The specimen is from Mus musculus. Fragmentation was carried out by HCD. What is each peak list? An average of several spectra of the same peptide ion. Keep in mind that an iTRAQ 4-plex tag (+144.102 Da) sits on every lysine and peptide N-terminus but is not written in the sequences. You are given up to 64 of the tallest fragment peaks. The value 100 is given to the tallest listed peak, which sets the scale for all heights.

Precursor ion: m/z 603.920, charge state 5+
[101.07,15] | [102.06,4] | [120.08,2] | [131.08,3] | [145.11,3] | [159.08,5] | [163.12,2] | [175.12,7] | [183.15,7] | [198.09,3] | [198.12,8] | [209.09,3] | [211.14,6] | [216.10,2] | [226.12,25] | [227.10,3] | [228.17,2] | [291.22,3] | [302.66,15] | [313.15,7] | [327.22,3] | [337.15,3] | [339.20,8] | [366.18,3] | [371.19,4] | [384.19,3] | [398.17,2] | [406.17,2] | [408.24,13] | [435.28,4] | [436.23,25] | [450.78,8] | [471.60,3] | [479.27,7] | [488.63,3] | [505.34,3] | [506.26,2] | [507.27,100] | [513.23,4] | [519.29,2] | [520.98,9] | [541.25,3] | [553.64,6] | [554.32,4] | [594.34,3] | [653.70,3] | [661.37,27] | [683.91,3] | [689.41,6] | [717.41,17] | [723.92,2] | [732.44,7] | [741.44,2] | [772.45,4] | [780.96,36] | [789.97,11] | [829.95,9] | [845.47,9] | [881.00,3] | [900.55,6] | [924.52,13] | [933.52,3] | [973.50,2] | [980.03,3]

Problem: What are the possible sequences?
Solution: SGFAPLQPQSAEPPPRPKT(ph)PEIFR, very strong

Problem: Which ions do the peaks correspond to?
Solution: {"101.07": "immonium Q", "102.06": "immonium E", "120.08": "immonium F", "131.08": "internal SA-CO", "145.11": "whole tag", "159.08": "internal SA", "175.12": "y1", "183.15": "internal PL-CO", "198.09": "internal QS-H2O", "198.12": "internal QP-CO", "209.09": "internal EP-H2O", "211.14": "internal PL", "216.10": "internal QS", "226.12": "internal QP", "227.10": "internal EP", "313.15": "internal PQS", "339.20": "internal PLQ", "384.19": "internal PQSA", "408.24": "a3", "435.28": "y3", "436.23": "b3", "479.27": "a4", "507.27": "b4", "513.23": "internal PQSAE", "553.64": "y12 3+", "661.37": "y5", "683.91": "y10-H3PO4 2+", "689.41": "a6", "717.41": "b6", "732.44": "y11-H3PO4 2+", "780.96": "y12-H3PO4 2+", "829.95": "y12 2+", "881.00": "y14-H3PO4 2+", "973.50": "y15 2+"}